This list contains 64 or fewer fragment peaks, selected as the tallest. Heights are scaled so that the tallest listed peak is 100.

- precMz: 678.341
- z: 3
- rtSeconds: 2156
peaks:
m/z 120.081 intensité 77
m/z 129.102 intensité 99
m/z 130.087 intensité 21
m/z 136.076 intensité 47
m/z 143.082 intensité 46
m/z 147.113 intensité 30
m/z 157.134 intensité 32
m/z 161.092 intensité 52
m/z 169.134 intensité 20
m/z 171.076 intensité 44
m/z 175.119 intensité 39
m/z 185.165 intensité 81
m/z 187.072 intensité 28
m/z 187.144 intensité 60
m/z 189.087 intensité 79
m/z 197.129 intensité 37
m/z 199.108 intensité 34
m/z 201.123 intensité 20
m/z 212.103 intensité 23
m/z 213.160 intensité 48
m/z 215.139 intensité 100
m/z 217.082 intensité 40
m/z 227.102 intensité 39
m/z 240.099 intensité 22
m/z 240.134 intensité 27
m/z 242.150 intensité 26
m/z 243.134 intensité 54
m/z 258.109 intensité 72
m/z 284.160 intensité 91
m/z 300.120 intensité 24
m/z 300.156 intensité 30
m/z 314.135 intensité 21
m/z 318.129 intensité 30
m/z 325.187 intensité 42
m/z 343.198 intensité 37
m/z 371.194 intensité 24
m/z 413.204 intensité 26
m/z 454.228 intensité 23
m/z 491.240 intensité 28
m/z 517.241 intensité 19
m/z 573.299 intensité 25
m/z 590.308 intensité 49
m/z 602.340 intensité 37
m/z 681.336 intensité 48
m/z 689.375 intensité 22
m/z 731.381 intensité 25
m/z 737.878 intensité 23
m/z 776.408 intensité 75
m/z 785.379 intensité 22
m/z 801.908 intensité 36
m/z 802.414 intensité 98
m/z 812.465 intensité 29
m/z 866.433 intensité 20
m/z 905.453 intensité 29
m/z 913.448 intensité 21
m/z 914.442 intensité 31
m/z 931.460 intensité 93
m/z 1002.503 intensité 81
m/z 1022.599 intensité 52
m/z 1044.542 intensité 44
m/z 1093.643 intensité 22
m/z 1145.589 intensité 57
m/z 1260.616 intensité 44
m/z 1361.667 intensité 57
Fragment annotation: y(1)-H2O at 129.102 | y(1)-NH3 at 130.087 | y(1) at 147.113 | a(2) at 161.092 | b(2)-H2O at 171.076 | b(2) at 189.087 | y(2)-NH3 at 201.123 | internal-EGA-H2O at 240.099 | internal-GAI at 242.150 | internal-EGA at 258.109 | b(3)-H2O at 284.160 | internal-TDT-H2O at 300.120 | internal-IEG at 300.156 | internal-TDT at 318.129 | internal-GAIT at 343.198 | internal-IEGA at 371.194 | b(4)-H2O at 413.204 | y(10)²⁺ at 573.299 | y(5) at 602.340 | y(12)²⁺ at 681.336 | y(6) at 731.381 | y(13)²⁺ at 737.878 | y(15)²⁺ at 801.908 | y(7) at 802.414 | y(16)²⁺ at 866.433 | y(8)-H2O at 913.448 | y(8) at 931.460 | y(9) at 1044.542 | y(10) at 1145.589 | y(11) at 1260.616 | y(12) at 1361.667
First choice: STIEGAITDTIEAERNNAK (firm, 99%)
PTMs: none
Formula: C83H141N25O34
Theoretical neutral mass: 2032.0073 Da
Intensity explained: 50%
Cleavages seen: 13 of 18
Protein: UDP-glucose 4-epimerase (AA0117_g6562, A0A177DLG7)
Position in protein: 161-179
Precursor neutral mass: 2032.001 Da
Residues whose order the peaks leave open: S1-T2, G5-A6, R15-A18

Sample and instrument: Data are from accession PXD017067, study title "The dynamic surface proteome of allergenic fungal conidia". The study profiles surface-exposed and secreted proteins of allergenic fungal conidia by trypsin shaving, comparing the Aspergillus fumigatus surface proteome across growth temperatures and germination stages, and extends the comparison to Alternaria alternata, Penicillium rubens and Cladosporium herbarum. Experimental condition: organism: Alternaria alternata; material: resting conidia. For digestion, trypsin was used. The mass spectrometer was Q Exactive.